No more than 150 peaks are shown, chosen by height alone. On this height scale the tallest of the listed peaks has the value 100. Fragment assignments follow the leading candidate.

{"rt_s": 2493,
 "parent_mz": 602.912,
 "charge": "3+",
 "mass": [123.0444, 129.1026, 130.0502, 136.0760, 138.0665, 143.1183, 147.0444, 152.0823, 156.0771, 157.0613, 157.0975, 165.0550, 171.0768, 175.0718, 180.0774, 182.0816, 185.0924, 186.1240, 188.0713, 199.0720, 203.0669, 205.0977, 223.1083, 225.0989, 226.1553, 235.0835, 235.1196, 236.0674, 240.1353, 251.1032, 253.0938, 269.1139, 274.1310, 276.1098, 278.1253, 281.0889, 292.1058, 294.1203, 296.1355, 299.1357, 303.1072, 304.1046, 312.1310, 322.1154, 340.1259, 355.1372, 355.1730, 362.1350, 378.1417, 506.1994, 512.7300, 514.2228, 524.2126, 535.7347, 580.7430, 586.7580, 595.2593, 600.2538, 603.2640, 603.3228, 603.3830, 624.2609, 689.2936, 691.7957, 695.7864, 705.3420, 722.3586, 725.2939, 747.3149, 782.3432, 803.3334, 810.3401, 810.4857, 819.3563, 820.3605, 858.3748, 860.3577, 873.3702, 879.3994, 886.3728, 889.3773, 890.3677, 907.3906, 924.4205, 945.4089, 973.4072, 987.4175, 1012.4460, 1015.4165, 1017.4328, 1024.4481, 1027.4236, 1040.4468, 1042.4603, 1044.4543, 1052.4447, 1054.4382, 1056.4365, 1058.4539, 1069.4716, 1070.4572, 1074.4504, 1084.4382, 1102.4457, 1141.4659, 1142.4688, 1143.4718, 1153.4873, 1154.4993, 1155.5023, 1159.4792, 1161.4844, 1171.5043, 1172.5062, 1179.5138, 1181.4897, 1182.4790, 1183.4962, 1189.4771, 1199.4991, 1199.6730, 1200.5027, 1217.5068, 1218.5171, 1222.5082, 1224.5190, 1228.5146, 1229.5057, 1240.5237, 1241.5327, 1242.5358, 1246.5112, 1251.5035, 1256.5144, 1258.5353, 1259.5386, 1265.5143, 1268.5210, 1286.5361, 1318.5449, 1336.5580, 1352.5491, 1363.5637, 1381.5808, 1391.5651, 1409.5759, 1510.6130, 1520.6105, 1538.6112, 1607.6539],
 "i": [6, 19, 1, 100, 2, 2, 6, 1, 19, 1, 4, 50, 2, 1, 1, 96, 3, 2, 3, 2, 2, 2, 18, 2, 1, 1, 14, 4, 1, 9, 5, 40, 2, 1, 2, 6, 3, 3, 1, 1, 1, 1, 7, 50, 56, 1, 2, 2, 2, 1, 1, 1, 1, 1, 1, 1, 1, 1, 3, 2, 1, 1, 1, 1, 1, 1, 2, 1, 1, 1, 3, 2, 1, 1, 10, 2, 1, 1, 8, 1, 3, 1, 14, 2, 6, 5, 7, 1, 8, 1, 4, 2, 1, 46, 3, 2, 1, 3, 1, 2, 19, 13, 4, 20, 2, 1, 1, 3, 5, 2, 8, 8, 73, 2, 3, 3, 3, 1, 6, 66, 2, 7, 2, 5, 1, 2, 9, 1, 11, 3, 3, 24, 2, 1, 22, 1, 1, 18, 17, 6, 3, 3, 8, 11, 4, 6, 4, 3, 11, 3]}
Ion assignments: 182.0816: y1 +Y | 269.1139: y2 +S | 860.3577: y15++ | 203.0669: b2 +SD | 340.1259: b3 +H | 524.2126: b5 +PS | 725.2939: b8 +GGS | 1044.4543: b10 +YR | 1159.4792: b11 +D | 1246.5112: b12 +S | 1409.5759: b13 +Y | 1538.6112: b14 +E | 251.1032: y2-H2O | 1265.5143: y11-H2O | 1352.5491: y12-H2O | 322.1154: b3-H2O | 506.1994: b5-H2O | 1027.4236: b10-NH3 | 1141.4659: b11-H2O | 1391.5651: b13-H2O | 1520.6105: b14-H2O | 1607.6539: b15-H2O | 175.0718: a2 | 312.1310: a3 | 1218.5171: a12 | 1381.5808: a13 | 299.1357: PSGG internal | 136.0760: imm(Y) | 1142.4688: b11-H2O iso1 | 1143.4718: b11-H2O iso2
First choice: SDHPSGGSYRDSYESY
Estimated confidence: 99%
Molecular formula: C76H103N21O31 | Theoretical neutral mass: 1805.7129 Da | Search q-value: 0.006

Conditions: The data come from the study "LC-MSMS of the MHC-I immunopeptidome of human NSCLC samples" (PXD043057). Sample species: Homo sapiens. Sample conditions: material: lung tumor tissue; clinical group: non-small cell lung carcinoma; extract: MHC class I immunoprecipitation (W6/32), eluted peptides. Note that the peptides were measured with no protease digestion. Instrument: orbitrap.